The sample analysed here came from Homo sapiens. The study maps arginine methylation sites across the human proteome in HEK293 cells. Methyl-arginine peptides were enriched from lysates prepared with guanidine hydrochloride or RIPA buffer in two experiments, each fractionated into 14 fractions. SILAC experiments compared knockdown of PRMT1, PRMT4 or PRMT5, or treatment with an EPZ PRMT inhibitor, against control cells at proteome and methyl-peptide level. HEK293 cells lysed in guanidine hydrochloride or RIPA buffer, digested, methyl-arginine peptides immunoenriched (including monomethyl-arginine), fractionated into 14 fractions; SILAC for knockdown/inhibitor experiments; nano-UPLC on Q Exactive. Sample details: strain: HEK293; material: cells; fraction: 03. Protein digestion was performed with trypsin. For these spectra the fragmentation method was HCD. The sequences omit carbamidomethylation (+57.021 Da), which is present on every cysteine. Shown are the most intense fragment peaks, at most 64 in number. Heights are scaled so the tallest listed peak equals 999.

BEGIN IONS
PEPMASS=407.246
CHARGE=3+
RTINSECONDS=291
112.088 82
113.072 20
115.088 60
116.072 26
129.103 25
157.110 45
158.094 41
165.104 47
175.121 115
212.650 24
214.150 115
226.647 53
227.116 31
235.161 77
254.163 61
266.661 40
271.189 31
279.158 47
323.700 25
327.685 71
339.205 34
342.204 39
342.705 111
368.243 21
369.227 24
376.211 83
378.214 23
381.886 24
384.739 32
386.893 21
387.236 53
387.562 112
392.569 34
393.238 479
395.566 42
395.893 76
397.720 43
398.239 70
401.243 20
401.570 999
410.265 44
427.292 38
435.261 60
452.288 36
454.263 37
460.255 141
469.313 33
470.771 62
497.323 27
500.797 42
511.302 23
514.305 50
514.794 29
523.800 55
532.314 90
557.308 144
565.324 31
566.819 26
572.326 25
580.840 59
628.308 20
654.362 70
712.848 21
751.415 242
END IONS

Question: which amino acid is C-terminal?
R = arginine.

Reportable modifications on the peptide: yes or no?
None.

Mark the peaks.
{"112.09": "R-NH3 immonium", "157.11": "b2(2+)", "158.09": "y1-NH3", "175.12": "y1", "226.65": "b3-NH3(2+)", "235.16": "b3(2+)", "254.16": "internal RP", "279.16": "y5(2+)", "323.70": "b5-NH3(2+)", "327.69": "y6(2+)", "376.21": "y7(2+)", "401.24": "parent-H2O(3+)", "401.57": "parent-NH3(3+)", "410.27": "internal RRP", "452.29": "b3-NH3", "454.26": "y8(2+)", "460.26": "y4", "469.31": "b3", "514.31": "b9-H2O(2+)", "514.79": "b9-NH3(2+)", "523.80": "y9-NH3(2+)", "532.31": "y9(2+)", "557.31": "y5", "654.36": "y6", "751.42": "y7"}

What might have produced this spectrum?
RRRPPPPTSR - 99%